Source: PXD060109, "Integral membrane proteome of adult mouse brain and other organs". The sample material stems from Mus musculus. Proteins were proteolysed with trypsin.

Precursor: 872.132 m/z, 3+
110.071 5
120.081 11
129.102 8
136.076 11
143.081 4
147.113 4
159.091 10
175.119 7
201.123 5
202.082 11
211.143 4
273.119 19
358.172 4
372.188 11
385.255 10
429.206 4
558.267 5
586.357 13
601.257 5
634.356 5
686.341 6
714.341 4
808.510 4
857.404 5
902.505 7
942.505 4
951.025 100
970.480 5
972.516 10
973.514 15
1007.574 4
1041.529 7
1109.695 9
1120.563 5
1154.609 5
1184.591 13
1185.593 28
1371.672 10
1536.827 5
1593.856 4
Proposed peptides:
1. AAASGAGDLPPLGPATLLALC(cam)VQHSAR (99%)
Explained intensity: 46% | Bond coverage: 14 of 26 | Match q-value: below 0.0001 | Protein: Ras-interacting protein 1 (Rasip1, Q3U0S6) | Taxon: Mus musculus | Measured neutral mass: 2613.374 Da | Residues whose order the peaks leave open: A3-G5, G7-D8, P11-L12, P14-T16, C21-A26
Peak labels:
mz,ion
110.07,Imm-H
143.08,b2
175.12,y1
211.14,int LP
358.17,b5
429.21,b6
601.26,b8
634.36,y11(2+)
714.34,b9
857.40,y7
902.51,y17(2+)
942.51,y18-NH3(2+)
951.03,y18(2+)
970.48,y8
1007.57,y19(2+)
1041.53,y9
1154.61,y10
1536.83,y14
1593.86,y15
Looks chimeric with: NSAVWPDPEVFDPLR [z=2] - b2 202.08, b3 273.12, b4 372.19, y3 385.26, b5 558.27, y8 972.52, y10 1184.59